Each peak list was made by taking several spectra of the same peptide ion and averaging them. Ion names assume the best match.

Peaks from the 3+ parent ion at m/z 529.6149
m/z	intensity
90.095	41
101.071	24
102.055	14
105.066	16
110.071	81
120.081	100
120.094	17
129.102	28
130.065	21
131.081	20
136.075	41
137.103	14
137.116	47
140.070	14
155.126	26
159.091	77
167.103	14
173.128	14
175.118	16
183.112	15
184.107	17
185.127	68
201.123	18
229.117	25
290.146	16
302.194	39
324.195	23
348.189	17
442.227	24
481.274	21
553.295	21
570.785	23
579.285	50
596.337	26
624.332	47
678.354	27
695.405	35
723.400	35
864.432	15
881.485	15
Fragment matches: 101.071: immonium Q | 102.055: immonium E | 110.071: immonium H | 159.091: immonium W | 185.127: y1 | 290.146: y4^2+ | 442.227: y3 | 553.295: b5 | 579.285: y4 | 596.337: a6 | 624.332: b6 | 678.354: y5 | 695.405: a7 | 723.400: b7 | 864.432: y6
Rank 1: SR(+10.01)VEAAVWVHQER(+10.01) (99%)
Mods: a heavy SILAC label on R2 and a heavy SILAC label on R13
Formula: C56[13C]12H107N15[15N]8O20
Calculated monoisotopic mass: 1585.8228 Da
Backbone bonds with an ion: 7 of 12
Protein's organism: Escherichia coli
Stretches of unproven order: S1-A5, Q11-E12

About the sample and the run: The sample material stems from Escherichia coli. Ion dissociation was performed by HCD.